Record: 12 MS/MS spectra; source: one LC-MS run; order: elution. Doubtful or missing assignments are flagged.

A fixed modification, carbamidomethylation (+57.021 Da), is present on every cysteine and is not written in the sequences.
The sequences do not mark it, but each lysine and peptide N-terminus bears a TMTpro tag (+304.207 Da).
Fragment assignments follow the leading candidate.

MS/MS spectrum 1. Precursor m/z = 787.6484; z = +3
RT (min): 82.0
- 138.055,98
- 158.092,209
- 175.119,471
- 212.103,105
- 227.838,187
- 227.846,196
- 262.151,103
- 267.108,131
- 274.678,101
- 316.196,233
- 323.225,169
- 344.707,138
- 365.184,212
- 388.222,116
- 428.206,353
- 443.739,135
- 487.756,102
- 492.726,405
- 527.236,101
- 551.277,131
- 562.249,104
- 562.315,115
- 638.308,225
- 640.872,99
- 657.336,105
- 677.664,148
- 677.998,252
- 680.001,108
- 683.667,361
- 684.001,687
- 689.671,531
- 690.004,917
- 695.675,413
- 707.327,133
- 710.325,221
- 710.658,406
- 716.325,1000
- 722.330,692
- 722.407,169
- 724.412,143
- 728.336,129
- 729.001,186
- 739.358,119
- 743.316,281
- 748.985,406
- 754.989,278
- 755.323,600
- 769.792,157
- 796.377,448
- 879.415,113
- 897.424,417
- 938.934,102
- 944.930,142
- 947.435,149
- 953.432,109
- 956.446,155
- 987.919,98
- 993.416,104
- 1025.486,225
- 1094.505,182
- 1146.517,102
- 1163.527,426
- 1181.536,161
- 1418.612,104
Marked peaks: y1-NH3 at 158.092, y1 at 175.119, y2 at 262.151, b2(2+) at 274.678, b3-H3PO4(2+) at 316.196, b4-H3PO4(2+) at 344.707, b3(2+) at 365.184, b5-H3PO4(2+) at 428.206, b6-H3PO4(2+) at 492.726, y5 at 551.277, y6 at 638.308, y7-NH3 at 722.330, y7 at 739.358, prec-H3PO4(3+) at 754.989, prec-H3PO4(3+) iso1 at 755.323, y8 at 796.377, y9-H2O at 879.415, y9 at 897.424, y10 at 1025.486, y11-H3PO4 at 1094.505, y12-H3PO4 at 1181.536
Proposed sequence: SRT(ph)GS(ph)ESS(ph)QTGTSTTSSR
Match probability: 0.90
Other possibilities: SRT(ph)GS(ph)ES(ph)SQTGTSTTSSR (0.05)
Order not shown by the fragments: S1-R2, G4-S8, T14-S16

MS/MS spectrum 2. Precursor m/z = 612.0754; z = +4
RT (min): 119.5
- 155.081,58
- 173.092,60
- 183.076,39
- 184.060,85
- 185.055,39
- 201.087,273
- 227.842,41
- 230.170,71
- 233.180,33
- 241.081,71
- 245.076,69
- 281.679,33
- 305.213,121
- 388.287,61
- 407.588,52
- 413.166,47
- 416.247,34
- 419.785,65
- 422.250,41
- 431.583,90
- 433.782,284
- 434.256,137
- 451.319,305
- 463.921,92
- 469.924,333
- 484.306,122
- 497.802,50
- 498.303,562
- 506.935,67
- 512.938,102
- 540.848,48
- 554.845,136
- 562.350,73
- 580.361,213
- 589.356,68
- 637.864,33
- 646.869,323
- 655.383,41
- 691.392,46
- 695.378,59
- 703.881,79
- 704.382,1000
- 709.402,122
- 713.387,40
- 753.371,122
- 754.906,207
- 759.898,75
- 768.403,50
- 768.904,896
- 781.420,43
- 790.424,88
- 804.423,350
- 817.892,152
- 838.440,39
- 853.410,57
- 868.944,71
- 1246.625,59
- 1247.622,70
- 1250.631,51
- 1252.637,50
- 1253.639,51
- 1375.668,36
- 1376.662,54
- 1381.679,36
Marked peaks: int. EA-CO at 173.092, int. EA-H2O at 183.076, int. S(-h2o)D at 185.055, int. EA at 201.087, int. DE at 245.076, y2-H2O(2+) at 281.679, cleaved tag at 305.213, int. IS(-h2o)DD at 413.166, b2(2+) at 433.782, b1 at 434.256, y1 at 451.319, b3(2+) at 498.303, b4(2+) at 554.845, y2-H2O at 562.350, y2 at 580.361, b5(2+) at 589.356, b6-H2O(2+) at 637.864, b6(2+) at 646.869, y3-H2O at 691.392, b7-H2O(2+) at 695.378, b7(2+) at 704.382, y3 at 709.402, b8-H2O(2+) at 759.898, b8(2+) at 768.904, b9(2+) at 804.423, y4 at 838.440, b10(2+) at 868.944
Proposed sequence: EKEIS(-h2o)DDEAEEEK
Match probability: 0.90
Order not shown by the fragments: none

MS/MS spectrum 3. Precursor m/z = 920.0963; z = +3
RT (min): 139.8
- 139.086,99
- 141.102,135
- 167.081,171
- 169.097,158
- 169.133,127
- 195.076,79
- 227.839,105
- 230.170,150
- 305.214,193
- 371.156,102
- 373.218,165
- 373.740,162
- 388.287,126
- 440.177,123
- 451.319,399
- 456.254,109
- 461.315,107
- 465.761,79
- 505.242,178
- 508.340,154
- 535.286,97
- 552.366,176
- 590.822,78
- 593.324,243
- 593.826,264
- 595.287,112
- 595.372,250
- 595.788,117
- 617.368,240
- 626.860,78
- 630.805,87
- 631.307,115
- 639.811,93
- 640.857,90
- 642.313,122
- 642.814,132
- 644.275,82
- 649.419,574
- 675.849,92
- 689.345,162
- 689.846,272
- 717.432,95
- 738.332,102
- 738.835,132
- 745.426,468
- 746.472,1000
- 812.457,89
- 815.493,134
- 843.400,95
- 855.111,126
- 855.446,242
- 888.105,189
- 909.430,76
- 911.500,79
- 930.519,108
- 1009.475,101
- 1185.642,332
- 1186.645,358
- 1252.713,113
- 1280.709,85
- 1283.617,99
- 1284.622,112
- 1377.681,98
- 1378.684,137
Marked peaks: int. PA-CO at 141.102, int. PA at 169.097, cleaved tag at 305.214, int. PASD at 371.156, b4-H3PO4(2+) at 373.218, y4(2+) at 373.740, y1 at 451.319, b1 at 461.315, y6-H3PO4(2+) at 465.761, b6-H3PO4(2+) at 505.242, y2 at 552.366, y9-H3PO4(2+) at 593.324, y9-H3PO4(2+) iso1 at 593.826, b3-H3PO4 at 617.368, b9-H3PO4(2+) at 639.811, y9(2+) at 642.313, y9(2+) iso1 at 642.814, b8-H2O(2+) at 644.275, y3 at 649.419, b10-H3PO4(2+) at 689.345, b10-H3PO4(2+) iso1 at 689.846, b10(2+) at 738.332, b10(2+) iso1 at 738.835, b4-H3PO4 at 745.426, y4 at 746.472, y5-H3PO4 at 815.493, b4 at 843.400, y6-H3PO4 at 930.519, b6-H3PO4 at 1009.475, y9-H3PO4 at 1185.642, y9-H3PO4 iso1 at 1186.645, y9 at 1283.617, y9 iso1 at 1284.622, b10-H3PO4 at 1377.681, b10-H3PO4 iso1 at 1378.684
Proposed sequence: RSS(ph)QPS(ph)PTAVPASDS(ph)PPTK
Match probability: 0.55
Other possibilities: RS(ph)SQPS(ph)PTAVPASDS(ph)PPTK (0.40)

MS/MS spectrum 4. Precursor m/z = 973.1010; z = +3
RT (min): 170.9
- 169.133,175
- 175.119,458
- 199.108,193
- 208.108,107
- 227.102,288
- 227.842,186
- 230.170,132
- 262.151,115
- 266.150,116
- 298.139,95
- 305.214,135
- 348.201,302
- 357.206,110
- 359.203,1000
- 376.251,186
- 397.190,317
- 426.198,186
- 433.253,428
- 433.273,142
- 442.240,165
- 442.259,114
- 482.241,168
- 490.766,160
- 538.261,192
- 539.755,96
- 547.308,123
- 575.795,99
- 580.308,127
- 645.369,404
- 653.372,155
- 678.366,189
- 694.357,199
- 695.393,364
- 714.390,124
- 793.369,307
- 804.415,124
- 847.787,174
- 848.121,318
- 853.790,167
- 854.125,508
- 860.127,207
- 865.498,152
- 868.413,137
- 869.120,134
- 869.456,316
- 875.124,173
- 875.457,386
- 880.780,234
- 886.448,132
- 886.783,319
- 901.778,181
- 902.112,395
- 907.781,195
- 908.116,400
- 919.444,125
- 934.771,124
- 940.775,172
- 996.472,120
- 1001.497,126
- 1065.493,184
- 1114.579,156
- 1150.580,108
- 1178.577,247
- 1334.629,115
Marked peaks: y1 at 175.119, y2 at 262.151, cleaved tag at 305.214, y6-H3PO4(2+) at 348.201, y3 at 359.203, b1 at 376.251, y6(2+) at 397.190, y8-H3PO4(2+) at 433.253, b2 at 433.273, y4-H3PO4 at 442.240, y8(2+) at 482.241, y9-H3PO4(2+) at 490.766, y9(2+) at 539.755, y10-H3PO4(2+) at 547.308, b3 at 580.308, y12-H3PO4(2+) at 645.369, y12(2+) at 694.357, y6-H3PO4 at 695.393, y6 at 793.369, b6-CH4SO at 804.415, y8-H3PO4 at 865.498, b6 at 868.413, b7 at 996.472, b8-H3PO4 at 1065.493, b9-H3PO4 at 1178.577
Proposed sequence: AGM(ox)SSNQS(ph)ISS(ph)PVLDAVPRT(ph)PSR
Match probability: 0.55
Other possibilities: AGM(ox)SSNQSIS(ph)S(ph)PVLDAVPRT(ph)PSR (0.35); AGM(ox)SSNQS(ph)IS(ph)SPVLDAVPRT(ph)PSR (0.05)

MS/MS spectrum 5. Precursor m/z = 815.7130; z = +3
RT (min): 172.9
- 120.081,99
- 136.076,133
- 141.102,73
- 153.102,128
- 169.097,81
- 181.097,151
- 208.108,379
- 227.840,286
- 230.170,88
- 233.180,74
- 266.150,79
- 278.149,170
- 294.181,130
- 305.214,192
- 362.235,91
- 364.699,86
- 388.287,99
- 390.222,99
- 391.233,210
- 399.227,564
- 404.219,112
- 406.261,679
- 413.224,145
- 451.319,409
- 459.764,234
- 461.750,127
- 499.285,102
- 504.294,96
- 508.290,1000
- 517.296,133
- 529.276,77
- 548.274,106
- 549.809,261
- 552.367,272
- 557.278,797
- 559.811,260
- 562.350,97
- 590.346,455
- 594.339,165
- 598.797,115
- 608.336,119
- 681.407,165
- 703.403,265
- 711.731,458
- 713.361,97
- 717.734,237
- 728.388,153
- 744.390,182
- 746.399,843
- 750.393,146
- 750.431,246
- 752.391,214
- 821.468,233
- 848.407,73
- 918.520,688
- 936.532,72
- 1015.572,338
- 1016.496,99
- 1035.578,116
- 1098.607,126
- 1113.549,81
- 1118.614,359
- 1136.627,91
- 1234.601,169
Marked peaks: int. PA-CO at 141.102, int. PA at 169.097, int. PPA at 266.150, cleaved tag at 305.214, b1 at 406.261, y1 at 451.319, y6-H3PO4(2+) at 459.764, y7-H3PO4(2+) at 508.290, y7-H2O(2+) at 548.274, y2 at 552.367, y7(2+) at 557.278, a3 at 562.350, b3 at 590.346, y8-H3PO4(2+) at 598.797, y3 at 681.407, b5-H3PO4 at 746.399, y4-H3PO4 at 750.431, y11-H3PO4(2+) at 752.391, y5-H3PO4 at 821.468, y4 at 848.407, y6-H3PO4 at 918.520, y7-H3PO4 at 1015.572, y6 at 1016.496, y7 at 1113.549, b9-H3PO4 at 1234.601
Proposed sequence: TPSSS(ph)PPIT(ph)PPAS(ph)ETK
Match probability: 0.80
Other possibilities: TPSS(ph)SPPIT(ph)PPAS(ph)ETK (0.15)

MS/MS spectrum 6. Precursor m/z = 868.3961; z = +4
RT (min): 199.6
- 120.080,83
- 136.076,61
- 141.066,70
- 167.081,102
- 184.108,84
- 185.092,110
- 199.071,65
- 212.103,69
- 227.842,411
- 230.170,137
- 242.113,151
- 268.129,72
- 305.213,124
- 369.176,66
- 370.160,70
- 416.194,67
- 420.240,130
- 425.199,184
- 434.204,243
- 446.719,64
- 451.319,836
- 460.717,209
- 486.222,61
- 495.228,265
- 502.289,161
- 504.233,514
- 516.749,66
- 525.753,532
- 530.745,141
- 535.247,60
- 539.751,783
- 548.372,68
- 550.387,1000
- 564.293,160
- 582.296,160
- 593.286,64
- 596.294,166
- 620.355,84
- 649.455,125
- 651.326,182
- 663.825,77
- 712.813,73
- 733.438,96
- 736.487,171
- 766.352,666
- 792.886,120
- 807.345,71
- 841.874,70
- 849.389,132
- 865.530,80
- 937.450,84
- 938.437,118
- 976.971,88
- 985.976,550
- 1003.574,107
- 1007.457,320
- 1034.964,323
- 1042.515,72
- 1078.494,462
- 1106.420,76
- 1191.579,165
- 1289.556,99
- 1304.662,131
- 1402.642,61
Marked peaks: imm(F) at 120.080, imm(Y) at 136.076, cleaved tag at 305.213, b1 at 420.240, y1 at 451.319, b3 at 564.293, b4 at 651.326, b5 at 766.352
Proposed sequence: DSGSDEDFLMEDDDDSDYGSSKK with an M+1 precursor
Match probability: 0.55

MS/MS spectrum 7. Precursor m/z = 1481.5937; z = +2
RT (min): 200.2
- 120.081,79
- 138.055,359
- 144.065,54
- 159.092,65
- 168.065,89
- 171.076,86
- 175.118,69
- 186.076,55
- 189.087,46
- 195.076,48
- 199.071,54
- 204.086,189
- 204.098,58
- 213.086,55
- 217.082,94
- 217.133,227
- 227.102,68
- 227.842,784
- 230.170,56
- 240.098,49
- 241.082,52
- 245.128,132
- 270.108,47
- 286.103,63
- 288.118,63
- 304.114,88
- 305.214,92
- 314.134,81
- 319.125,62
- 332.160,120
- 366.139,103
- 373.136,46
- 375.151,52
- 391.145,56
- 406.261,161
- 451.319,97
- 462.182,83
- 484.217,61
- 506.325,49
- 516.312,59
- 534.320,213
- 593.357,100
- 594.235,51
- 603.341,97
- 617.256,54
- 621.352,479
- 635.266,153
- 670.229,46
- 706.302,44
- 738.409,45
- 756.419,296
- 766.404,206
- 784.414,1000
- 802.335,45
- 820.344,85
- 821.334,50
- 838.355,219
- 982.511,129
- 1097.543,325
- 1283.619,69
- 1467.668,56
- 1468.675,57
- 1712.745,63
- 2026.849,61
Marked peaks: imm(F) at 120.081, imm(W) at 159.092, int. ST-H2O at 171.076, int. ST at 189.087, int. TD-H2O at 199.071, y2 at 204.098, int. TD at 217.082, int. PF-CO at 217.133, int. PF at 245.128, int. TDA-H2O at 270.108, int. STD-H2O at 286.103, int. TDA at 288.118, int. STD at 304.114, cleaved tag at 305.214, int. PTD at 314.134, y3 at 319.125, int. PFS at 332.160, int. STDA at 375.151, int. SSTD at 391.145, b1 at 406.261, a2 at 506.325, b2-H2O at 516.312, b2 at 534.320, a3 at 593.357, y6 at 594.235, b3-H2O at 603.341, b3 at 621.352, int. PFSSTD at 635.266, a4 at 756.419, b4-H2O at 766.404, b4 at 784.414, y8-H2O at 820.344, y8-NH3 at 821.334, y8 at 838.355, b6 at 982.511, b7 at 1097.543, b8 at 1283.619, b10-H3PO4 at 1467.668, b10-H3PO4 iso1 at 1468.675, b15-H3PO4 at 2026.849
Proposed sequence: TQSYPTDWS(ph)DDESNNPFSSTDAN
Match probability: 0.50
Other possibilities: TQSYPTDWSDDES(ph)NNPFSSTDAN (0.50)

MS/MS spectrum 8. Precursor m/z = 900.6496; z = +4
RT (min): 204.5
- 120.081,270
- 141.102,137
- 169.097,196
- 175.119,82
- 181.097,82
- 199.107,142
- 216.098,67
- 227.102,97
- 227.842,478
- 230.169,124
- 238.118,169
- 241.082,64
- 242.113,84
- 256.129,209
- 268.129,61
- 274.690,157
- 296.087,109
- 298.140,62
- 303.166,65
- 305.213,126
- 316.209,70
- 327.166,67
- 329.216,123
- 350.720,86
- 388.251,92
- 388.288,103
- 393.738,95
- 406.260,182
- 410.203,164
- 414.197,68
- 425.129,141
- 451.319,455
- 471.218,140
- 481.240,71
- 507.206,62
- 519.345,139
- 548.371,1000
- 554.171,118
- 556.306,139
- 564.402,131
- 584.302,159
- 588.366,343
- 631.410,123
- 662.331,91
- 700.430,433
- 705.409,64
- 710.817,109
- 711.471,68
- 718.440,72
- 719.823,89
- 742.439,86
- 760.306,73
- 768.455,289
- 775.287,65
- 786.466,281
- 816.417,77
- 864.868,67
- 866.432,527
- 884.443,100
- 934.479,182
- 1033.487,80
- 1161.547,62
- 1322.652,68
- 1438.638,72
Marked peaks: int. PAS-H2O at 238.118, int. PAS at 256.129, y2(2+) at 274.690, cleaved tag at 305.213, y3-H3PO4(2+) at 316.209, int. PASA at 327.166, b1 at 406.260, int. PTSQ at 414.197, y1 at 451.319, int. PTSQG at 471.218, b2 at 519.345, y2 at 548.371, int. PTSQGI at 584.302, b3-H3PO4 at 588.366, y3-H3PO4 at 631.410, y4-H3PO4 at 718.440, b5-H3PO4 at 786.466, y4 at 816.417, b5-H2O at 866.432, b5 at 884.443
Proposed sequence: TLS(ph)PTPASATAPTSQGIPT(ph)S(ph)DEEST(ph)PK
Match probability: 0.80

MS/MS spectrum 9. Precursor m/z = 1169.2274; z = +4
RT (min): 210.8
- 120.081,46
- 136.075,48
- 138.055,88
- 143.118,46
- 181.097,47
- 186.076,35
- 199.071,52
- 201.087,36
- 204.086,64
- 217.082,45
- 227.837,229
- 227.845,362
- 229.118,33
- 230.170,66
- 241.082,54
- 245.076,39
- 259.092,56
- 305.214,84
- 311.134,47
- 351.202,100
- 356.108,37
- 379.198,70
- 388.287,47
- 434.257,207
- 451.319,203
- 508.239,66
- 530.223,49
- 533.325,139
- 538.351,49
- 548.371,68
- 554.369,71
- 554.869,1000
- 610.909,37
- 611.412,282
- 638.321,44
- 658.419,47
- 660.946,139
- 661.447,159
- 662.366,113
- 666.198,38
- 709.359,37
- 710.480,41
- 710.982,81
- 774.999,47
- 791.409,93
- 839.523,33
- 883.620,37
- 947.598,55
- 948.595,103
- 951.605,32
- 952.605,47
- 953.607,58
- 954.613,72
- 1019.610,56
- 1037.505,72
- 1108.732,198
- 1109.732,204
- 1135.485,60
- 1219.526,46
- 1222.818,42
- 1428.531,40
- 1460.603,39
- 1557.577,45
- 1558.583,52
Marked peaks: int. ED-CO at 217.082, int. VE at 229.118, int. EE-H2O at 241.082, int. ED at 245.076, int. EE at 259.092, cleaved tag at 305.214, b1 at 434.257, y1 at 451.319, b2 at 533.325, y4(2+) at 554.869, y5(2+) at 611.412, int. PQK at 658.419, y6(2+) at 660.946, y6(2+) iso1 at 661.447, b3 at 662.366, y7(2+) at 710.480, y8(2+) at 774.999, b4 at 791.409, y9(2+) at 839.523, y2 at 883.620, y4 at 1108.732, y4 iso1 at 1109.732, b8-H3PO4 at 1219.526, b9-H2O at 1428.531, b10-H2O at 1557.577, b10-H2O iso1 at 1558.583
Proposed sequence: EVEEDS(ph)EDEEMS(ph)EDEEDDS(ph)S(ph)GEEVVIPQKK
Match probability: 0.85
Order not shown by the fragments: D5-G21, P27-Q28

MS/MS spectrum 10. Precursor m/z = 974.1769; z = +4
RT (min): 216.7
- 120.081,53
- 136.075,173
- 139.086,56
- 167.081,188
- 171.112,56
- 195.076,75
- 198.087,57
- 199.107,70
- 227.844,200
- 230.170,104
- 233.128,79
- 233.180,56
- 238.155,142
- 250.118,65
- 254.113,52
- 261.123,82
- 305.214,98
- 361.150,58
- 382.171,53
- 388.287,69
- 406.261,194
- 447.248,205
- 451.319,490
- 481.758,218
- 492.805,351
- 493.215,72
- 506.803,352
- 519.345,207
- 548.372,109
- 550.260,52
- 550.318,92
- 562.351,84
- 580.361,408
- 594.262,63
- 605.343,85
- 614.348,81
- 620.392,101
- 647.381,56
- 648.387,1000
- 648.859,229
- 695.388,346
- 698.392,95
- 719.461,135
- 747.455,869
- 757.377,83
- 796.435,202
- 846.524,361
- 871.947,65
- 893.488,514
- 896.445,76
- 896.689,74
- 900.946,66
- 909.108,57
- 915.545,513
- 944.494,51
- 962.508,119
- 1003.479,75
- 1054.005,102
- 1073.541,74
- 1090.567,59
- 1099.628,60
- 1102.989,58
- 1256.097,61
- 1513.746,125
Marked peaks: imm(Y) at 136.075, int. PT-CO at 171.112, int. PT at 199.107, int. PY-CO at 233.128, int. PY at 261.123, cleaved tag at 305.214, b1 at 406.261, y5(2+) at 447.248, y1 at 451.319, y6-H3PO4(2+) at 481.758, b2 at 519.345, y2-H2O at 562.351, y2 at 580.361, a3 at 620.392, b3 at 648.387, y3 at 695.388, a4 at 719.461, b4 at 747.455, y10-H3PO4(2+) at 757.377, y4 at 796.435, b5 at 846.524, y5 at 893.488, b6-H3PO4 at 915.545, y6-H3PO4 at 962.508, y7-H3PO4 at 1090.567, b8-H3PO4 at 1099.628, y17-H3PO4(2+) at 1102.989, y10-H3PO4 at 1513.746
Proposed sequence: TLEVVS(ph)PSQS(ph)VTGSAGHT(ph)PYYQS(ph)PTDEK
Match probability: 0.60
Other possibilities: TLEVVS(ph)PSQS(ph)VTGS(ph)AGHTPYYQS(ph)PTDEK (0.25); TLEVVS(ph)PSQS(ph)VT(ph)GSAGHTPYYQS(ph)PTDEK (0.10)

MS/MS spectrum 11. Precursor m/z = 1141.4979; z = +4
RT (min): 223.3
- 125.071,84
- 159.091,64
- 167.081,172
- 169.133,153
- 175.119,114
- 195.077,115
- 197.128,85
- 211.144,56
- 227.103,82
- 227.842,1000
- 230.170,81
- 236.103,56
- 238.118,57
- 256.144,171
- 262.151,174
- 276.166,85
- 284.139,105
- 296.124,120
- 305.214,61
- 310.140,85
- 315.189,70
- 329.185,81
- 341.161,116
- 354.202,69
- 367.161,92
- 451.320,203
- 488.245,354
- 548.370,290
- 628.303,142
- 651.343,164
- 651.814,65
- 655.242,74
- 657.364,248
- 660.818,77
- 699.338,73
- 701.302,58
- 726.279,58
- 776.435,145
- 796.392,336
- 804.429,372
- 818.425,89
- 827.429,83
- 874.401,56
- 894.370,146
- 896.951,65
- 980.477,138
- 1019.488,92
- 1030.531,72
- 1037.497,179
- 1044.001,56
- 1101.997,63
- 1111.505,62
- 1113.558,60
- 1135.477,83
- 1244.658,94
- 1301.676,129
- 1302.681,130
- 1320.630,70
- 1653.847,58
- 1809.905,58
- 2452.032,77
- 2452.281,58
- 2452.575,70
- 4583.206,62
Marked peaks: imm(W) at 159.091, int. PV-CO at 169.133, y1 at 175.119, int. PV at 197.128, int. PE at 227.103, int. PW-CO at 256.144, y2 at 262.151, int. PW at 284.139, cleaved tag at 305.214, b3(2+) at 329.185, int. PWG at 341.161, y4 at 488.245, y6-H3PO4 at 628.303, b9(2+) at 651.343, y5 at 655.242, b3 at 657.364, y13-H3PO4(2+) at 660.818, y7-H3PO4 at 699.338, y6 at 726.279, a4 at 776.435, y8-H3PO4 at 796.392, b4 at 804.429, b13-H2O(2+) at 818.425, b13(2+) at 827.429, y8 at 894.370, y10-H3PO4 at 980.477, b6 at 1030.531, y11-H3PO4 at 1037.497, b18-H3PO4(2+) at 1101.997, b7-H2O at 1113.558, y11 at 1135.477, b8 at 1244.658, b9 at 1301.676, b9 iso1 at 1302.681, y13-H3PO4 at 1320.630, b13 at 1653.847, b15-H3PO4 at 1809.905
Proposed sequence: QSHFPETLGPPSASS(ph)PES(ph)PVLAAS(ph)PEPWGPSPAAS(ph)PESR
Match probability: 0.65
Other possibilities: QSHFPETLGPPSAS(ph)SPES(ph)PVLAAS(ph)PEPWGPSPAAS(ph)PESR (0.15)

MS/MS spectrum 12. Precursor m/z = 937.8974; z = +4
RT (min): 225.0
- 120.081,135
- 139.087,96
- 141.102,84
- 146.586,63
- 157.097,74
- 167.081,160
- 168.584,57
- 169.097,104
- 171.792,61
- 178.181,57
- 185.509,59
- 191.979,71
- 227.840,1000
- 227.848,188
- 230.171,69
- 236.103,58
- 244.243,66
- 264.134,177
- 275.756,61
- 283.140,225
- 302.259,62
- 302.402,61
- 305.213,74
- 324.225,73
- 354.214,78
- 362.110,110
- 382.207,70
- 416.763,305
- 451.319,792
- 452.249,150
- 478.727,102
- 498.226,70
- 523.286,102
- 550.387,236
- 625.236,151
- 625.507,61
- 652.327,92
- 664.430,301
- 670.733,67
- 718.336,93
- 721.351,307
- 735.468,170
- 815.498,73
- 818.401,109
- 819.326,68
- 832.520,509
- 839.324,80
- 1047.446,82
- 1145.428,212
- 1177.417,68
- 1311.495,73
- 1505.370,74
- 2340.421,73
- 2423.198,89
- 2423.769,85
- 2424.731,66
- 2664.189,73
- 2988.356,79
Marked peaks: int. PA-CO at 141.102, int. PA at 169.097, int. PAN at 283.140, cleaved tag at 305.213, int. PPS(ph) at 362.110, int. PANV at 382.207, y5(2+) at 416.763, y1 at 451.319, b1 at 452.249, int. PSGQQ at 498.226, b2 at 523.286, y2 at 550.387, b3 at 652.327, y3 at 664.430, b4-H3PO4 at 721.351, y4 at 735.468, y5-NH3 at 815.498, b5-H3PO4 at 818.401, b4 at 819.326, y5 at 832.520, b7-H3PO4 at 1145.428
Proposed sequence: M(ox)AES(ph)PCS(ph)PSGQQPPS(ph)PPS(ph)PDELPANVK
Match probability: 0.55
Other possibilities: M(ox)AES(ph)PCS(ph)PS(ph)GQQPPS(ph)PPSPDELPANVK (0.20); M(ox)AES(ph)PCS(ph)PS(ph)GQQPPSPPS(ph)PDELPANVK (0.15)

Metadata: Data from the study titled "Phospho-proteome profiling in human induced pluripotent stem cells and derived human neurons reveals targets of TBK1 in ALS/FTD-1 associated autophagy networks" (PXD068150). The sample was sourced from Homo sapiens. Sample details: method: TMTpro 18-plex, Orbitrap HCD MS2. Digestion: trypsin. Fragment ions were generated by HCD.